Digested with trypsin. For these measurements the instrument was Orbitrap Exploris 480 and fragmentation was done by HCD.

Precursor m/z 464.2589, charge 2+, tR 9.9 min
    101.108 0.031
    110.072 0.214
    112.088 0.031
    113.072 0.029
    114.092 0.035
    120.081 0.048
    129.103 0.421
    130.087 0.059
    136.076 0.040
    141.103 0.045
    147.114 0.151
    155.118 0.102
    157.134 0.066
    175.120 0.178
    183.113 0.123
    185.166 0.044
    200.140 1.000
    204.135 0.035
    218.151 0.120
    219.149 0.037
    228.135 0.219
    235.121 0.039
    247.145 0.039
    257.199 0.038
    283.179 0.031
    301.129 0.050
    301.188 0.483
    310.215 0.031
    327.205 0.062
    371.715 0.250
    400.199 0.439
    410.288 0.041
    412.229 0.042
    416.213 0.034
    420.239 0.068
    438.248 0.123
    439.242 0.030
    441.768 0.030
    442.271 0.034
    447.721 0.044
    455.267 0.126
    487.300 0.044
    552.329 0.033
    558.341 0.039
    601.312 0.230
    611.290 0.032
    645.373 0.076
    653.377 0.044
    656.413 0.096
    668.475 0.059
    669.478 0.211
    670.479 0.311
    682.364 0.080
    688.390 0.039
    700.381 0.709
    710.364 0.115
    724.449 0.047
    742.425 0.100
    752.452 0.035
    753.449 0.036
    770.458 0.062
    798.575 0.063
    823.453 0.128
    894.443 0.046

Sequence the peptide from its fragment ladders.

A neutral mass of 926.503 Da follows from the precursor at m/z 464.2589 with charge 2+.

Take water plus a proton (19.018) as the start and read the y series from the C-terminus:
y1 147.114: +128.096 = K
y2 204.135: +57.021 = G
y3 301.188: +97.053 = P
y4 438.248: +137.060 = H
y5 601.312: +163.064 = Y
y6 700.381: +99.069 = V
The last y ion falls 227.13 short of MH+, which corresponds to a gap consistent with A + R, or L/I + N, or Q + V

b series from the N-terminal end, starting value H+ (1.007):
b2 228.135: +227.128 = a gap consistent with A + R, or L/I + N, or Q + V
b3 327.205: +99.070 = V

The steps fix [gap 227.128]VYHPGK, where a mass stands for residues that they leave open.

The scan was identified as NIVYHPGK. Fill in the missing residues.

NI weighs 227.127, for the gap of 227.128.
Total: 926.497 Da calculated, 926.503 Da from the precursor.

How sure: firm, 99%
Fragment ions:
147.114: y1
204.135: y2
301.188: y3
438.248: y4
601.312: y5
700.381: y6
228.135: b2
327.205: b3
129.103: y1-H2O
130.087: y1-NH3
283.179: y3-H2O
420.239: y4-H2O
200.140: a2
235.121: int(HP)
301.129: int(YH)
400.199: int(VYH)
101.108: imm K
110.072: imm H
136.076: imm Y
Probably mixed in: RNPALTVR (2+, m/z 463.78): y1 175.120, b4 439.242, b5 552.329, b6 653.377, y6 656.413, y7 770.458